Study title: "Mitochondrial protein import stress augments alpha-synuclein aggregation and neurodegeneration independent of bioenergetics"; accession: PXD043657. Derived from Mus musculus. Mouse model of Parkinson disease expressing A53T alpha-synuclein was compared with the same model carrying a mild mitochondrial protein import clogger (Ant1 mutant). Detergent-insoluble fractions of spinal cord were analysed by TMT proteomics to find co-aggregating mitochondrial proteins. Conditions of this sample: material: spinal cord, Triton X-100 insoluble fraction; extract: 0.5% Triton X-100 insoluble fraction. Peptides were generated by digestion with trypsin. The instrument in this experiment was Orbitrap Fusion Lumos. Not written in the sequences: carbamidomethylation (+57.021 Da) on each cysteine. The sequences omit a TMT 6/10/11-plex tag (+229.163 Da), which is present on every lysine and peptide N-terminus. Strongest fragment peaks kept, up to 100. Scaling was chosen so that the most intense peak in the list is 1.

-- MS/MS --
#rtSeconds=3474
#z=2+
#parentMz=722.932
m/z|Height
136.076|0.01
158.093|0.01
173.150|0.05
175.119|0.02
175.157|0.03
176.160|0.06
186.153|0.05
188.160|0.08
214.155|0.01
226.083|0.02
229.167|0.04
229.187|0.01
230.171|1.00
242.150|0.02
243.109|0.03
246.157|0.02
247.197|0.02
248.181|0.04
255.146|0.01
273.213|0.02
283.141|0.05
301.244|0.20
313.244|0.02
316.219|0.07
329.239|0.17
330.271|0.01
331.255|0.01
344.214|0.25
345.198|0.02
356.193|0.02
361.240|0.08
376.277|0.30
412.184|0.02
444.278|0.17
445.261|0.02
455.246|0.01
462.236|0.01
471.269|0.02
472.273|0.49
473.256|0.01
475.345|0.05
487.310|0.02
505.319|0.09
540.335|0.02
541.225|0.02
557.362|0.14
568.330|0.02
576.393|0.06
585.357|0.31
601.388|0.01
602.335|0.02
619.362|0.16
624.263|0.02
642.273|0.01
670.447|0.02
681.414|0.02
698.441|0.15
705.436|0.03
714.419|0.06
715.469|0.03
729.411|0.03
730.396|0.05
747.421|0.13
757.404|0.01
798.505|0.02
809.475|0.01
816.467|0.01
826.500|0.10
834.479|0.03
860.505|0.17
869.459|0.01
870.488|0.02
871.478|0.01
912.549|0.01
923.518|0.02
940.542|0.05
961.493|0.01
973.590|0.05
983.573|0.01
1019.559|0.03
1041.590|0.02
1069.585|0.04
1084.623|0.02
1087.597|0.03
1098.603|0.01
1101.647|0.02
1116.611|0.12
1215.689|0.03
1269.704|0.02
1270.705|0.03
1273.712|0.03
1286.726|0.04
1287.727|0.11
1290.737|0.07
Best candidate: NQILQNEK - 99%
Calculated monoisotopic mass: 1443.8451 Da
Matched intensity: 68%
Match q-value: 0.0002
Source protein: Myosin-10 (Myh10, Q61879)
Residues: 938-945
Species: Mus musculus
Stretches of unproven order: none
Fragment annotation: 376.277 y1, 505.319 y2, 619.362 y3, 747.421 y4, 860.505 y5, 973.590 y6, 1101.647 y7, 344.214 b1, 472.273 b2, 585.357 b3, 698.441 b4, 826.500 b5, 940.542 b6, 1069.585 b7, 487.310 y2-H2O, 602.335 y3-NH3, 729.411 y4-H2O, 730.396 y4-NH3, 1084.623 y7-NH3, 455.246 b2-NH3, 568.330 b3-NH3, 681.414 b4-NH3, 809.475 b5-NH3, 923.518 b6-NH3, 316.219 a1, 444.278 a2, 557.362 a3, 670.447 a4, 798.505 a5, 912.549 a6, 1041.590 a7, 714.419 parent-NH3++, 214.155 int QI-CO, 242.150 int QI, 243.109 int QN, 356.193 int LQN, 230.171 intact tag
Likely co-fragmented peptide: VPGQEETVK [z=2] - 475.345 y2, 576.393 y3, 705.436 y4, 834.479 y5, 869.459 b6, 1019.559 y7, 1116.611 y8